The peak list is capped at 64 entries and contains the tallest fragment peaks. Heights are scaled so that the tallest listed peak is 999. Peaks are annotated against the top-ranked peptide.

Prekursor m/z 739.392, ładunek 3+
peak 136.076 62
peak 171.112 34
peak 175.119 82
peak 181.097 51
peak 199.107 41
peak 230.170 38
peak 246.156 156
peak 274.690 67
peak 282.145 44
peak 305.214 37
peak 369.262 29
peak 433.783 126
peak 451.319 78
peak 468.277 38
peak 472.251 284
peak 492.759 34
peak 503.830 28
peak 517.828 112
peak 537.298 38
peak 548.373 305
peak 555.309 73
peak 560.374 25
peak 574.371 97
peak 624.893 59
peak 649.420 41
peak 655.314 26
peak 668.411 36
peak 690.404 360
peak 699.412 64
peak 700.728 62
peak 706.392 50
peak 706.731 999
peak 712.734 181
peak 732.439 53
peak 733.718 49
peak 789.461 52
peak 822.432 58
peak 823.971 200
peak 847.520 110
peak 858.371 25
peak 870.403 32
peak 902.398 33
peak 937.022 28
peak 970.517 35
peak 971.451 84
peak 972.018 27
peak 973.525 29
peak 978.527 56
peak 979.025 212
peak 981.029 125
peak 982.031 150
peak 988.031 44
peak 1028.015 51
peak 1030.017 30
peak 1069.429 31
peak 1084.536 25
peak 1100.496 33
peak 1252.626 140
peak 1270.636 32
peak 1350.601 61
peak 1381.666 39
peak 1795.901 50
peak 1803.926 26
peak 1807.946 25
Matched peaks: 175.12 (y1) | 246.16 (y2) | 472.25 (y4) | 1069.43 (y9) | 1350.60 (y12) | 369.26 (b1^2+) | 433.78 (b2^2+) | 517.83 (b4^2+) | 574.37 (b5^2+) | 624.89 (b6^2+) | 668.41 (b7^2+) | 732.44 (b8^2+) | 789.46 (b9^2+) | 655.31 (y6-H3PO4) | 870.40 (y8-H3PO4) | 971.45 (y9-H3PO4) | 1084.54 (y10-H3PO4) | 1252.63 (y12-H3PO4) | 1381.67 (y13-H3PO4) | 823.97 (b10-H3PO4^2+) | 937.02 (b12-H3PO4^2+) | 706.73 (parent-H3PO4^3+) | 733.72 (parent-NH3^3+) | 305.21 (cleaved tag)
Peptide: (+304.21)-K(+304.21)EPAITSQNS(+79.97)PEAR 99%
Modifications: a TMTpro tag on the N-terminus, a TMTpro tag on K1 and phosphorylation on S10; Intensity explained: 50%; Bond coverage: 11 of 13; Order taken from the database: P3-A4, P11-E12

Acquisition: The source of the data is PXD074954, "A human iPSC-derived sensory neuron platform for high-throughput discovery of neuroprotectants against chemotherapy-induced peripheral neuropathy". The biological source of the sample is Homo sapiens. Conditions of this sample: run type: fraction series; extract: Fe-NTA phosphopeptide enrichment; fraction: 16. Proteolysis was carried out with trypsin. Setup: Orbitrap Ascend, HCD.